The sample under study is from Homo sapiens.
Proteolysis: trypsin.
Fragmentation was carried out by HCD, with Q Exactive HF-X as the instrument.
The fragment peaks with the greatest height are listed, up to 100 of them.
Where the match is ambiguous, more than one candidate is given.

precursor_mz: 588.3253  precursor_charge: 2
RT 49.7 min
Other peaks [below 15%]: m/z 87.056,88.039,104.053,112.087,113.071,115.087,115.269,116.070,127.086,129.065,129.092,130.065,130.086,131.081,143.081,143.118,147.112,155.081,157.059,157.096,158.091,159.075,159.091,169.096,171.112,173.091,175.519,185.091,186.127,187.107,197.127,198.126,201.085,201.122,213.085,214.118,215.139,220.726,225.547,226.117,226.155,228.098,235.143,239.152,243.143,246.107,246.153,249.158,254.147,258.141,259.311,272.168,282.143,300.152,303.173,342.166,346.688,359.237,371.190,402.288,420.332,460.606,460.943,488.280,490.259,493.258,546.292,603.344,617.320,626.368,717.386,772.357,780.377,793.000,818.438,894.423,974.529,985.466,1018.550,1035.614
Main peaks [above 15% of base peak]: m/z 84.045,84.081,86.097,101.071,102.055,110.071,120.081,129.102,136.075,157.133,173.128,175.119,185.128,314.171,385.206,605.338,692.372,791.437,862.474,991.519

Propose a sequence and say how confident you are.
AIEAVSPGLYR (99%)

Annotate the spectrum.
[(175.119, "y1"), (605.338, "y5"), (303.173, "y5++"), (692.372, "y6"), (346.688, "y6++"), (791.437, "y7"), (862.474, "y8"), (991.519, "y9"), (185.128, "b2"), (314.171, "b3"), (385.206, "b4"), (158.091, "y1-NH3"), (157.133, "a2"), (127.086, "internal PG-CO"), (143.118, "internal AV-CO"), (155.081, "internal PG"), (157.096, "internal SP-CO"), (169.096, "internal VS-H2O"), (171.112, "internal AV"), (173.091, "internal EA-CO"), (185.091, "internal SP"), (187.107, "internal VS"), (201.085, "internal EA"), (258.141, "internal AVS"), (282.143, "internal EAV-H2O"), (300.152, "internal EAV"), (84.045, "immonium E-H2O"), (86.097, "immonium L/I"), (102.055, "immonium E"), (112.087, "immonium R-NH3"), (136.075, "immonium Y")]
Likely also present: KMNVSPDVNYEELAR, 3+, precursor 588.96. Ions: y2 246.153, y3 359.237, y4 488.280, y5 617.320, b7 772.357, y7 894.423